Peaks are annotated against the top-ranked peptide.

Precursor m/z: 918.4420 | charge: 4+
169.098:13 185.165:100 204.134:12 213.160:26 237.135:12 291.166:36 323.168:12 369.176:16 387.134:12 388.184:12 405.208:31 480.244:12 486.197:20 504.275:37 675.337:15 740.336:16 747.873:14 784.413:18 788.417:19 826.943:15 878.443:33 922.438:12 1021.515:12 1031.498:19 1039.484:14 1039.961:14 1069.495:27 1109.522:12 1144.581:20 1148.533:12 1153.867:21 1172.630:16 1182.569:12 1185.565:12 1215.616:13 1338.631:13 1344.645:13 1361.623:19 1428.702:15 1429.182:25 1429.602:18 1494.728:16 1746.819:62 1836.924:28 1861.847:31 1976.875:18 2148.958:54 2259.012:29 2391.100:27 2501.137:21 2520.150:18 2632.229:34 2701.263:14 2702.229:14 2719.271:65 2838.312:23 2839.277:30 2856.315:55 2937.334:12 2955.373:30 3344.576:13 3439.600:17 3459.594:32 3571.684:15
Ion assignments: 204.134: y_2 | 291.166: y_3 | 405.208: y_4 | 504.275: y_5 | 878.443: y_8 | 1338.631: y_12 | 1494.728: y_13 | 747.873: y_13^2 | 1746.819: y_15 | 1861.847: y_16 | 1976.875: y_17 | 2148.958: y_19 | 2632.229: y_23 | 2719.271: y_24 | 2856.315: y_25 | 2955.373: y_26 | 3571.684: y_32 | 213.160: b_2 | 1031.498: b_19^2 | 388.184: y_4-NH3 | 2259.012: y_20-H2O | 2501.137: y_22-H2O | 2701.263: y_24-H2O | 2702.229: y_24-NH3 | 2838.312: y_25-H2O | 2839.277: y_25-NH3 | 1021.515: b_10-H2O | 788.417: b_15-H2O^2 | 185.165: a_2 | 237.135: int(VH)
Rank 1: VLDGMTVVHSIELQATDDHDRPFTDC[Carbamidomethyl]TIVNSGK
Confidence: 0.99
Mods: carbamidomethylation on C26
Molecular formula: C155H248N44O55S2
Mass error: -0.4 ppm
Matched intensity: 61%
Bonds covered: 18 of 32
Species: Cricetulus griseus
Order taken from the database: D3-V7, I11-Q14, A15-T16, P22-D25, C26-I28, G32-K33

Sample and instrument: In terms of species, the sample is from Cricetulus griseus. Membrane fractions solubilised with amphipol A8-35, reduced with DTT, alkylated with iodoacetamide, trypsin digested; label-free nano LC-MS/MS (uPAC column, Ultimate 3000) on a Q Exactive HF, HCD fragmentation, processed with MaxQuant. Recorded for this sample: strain: CHO cells; material: cells; extract: membrane fraction. Proteins were digested with trypsin. Acquisition instrument: Q Exactive HF. The software merged each recognised isotope cluster into one peak at charge 1.